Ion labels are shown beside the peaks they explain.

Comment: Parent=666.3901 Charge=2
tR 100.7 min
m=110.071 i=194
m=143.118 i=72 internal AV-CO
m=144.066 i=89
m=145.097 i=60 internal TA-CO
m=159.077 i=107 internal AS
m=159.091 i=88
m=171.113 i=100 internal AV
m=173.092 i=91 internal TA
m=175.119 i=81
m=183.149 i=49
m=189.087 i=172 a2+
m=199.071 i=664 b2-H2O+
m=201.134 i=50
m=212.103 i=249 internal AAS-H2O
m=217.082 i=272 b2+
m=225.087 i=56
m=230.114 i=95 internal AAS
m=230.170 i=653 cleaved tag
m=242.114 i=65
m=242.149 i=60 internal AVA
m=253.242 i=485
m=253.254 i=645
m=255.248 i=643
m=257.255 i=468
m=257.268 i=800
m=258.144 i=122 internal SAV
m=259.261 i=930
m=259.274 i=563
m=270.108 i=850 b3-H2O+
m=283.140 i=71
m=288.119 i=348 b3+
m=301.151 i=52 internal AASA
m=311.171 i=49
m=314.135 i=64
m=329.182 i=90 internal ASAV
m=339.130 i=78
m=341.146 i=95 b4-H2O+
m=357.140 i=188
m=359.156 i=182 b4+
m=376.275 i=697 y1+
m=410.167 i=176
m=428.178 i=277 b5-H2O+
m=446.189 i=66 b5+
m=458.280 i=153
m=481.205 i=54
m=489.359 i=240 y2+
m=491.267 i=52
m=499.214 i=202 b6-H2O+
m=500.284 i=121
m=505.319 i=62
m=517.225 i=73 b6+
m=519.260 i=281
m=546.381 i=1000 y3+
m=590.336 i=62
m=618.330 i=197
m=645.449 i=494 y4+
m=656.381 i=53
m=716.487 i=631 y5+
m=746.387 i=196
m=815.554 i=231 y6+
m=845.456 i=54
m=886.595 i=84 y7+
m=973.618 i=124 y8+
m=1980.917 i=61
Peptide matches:
1. DTAASAVAVGLK[+229.1629] (99%)
Mods: a TMT 6/10/11-plex tag on K12
Elemental formula: C55[13C]4H103N14[15N]O19
Theoretical neutral mass: 1330.7659 Da
Mass error: -0.2 ppm
Share of listed intensity explained: 54%
Bonds covered: 10 of 11
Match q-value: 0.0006
From protein: Trifunctional enzyme subunit alpha, mitochondrial (MGAL_10B033388, A0A8B6CMG1)
Location: 521-532
Taxon: Mytilus galloprovincialis
Precursor neutral mass: 1330.766 Da
Stretches of unproven order: D1-T2

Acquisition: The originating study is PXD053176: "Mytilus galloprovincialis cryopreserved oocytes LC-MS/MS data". Material from Mytilus galloprovincialis was analysed. The sample: material: oocytes; multiplexed conditions: seawater control, DMSO 1.5 M, ethylene glycol 1.5 M, each cryoprotectant with flash freezing or monitored slow freezing; fraction: 3. The protease here was trypsin. Spectra were acquired on LTQ Orbitrap Elite.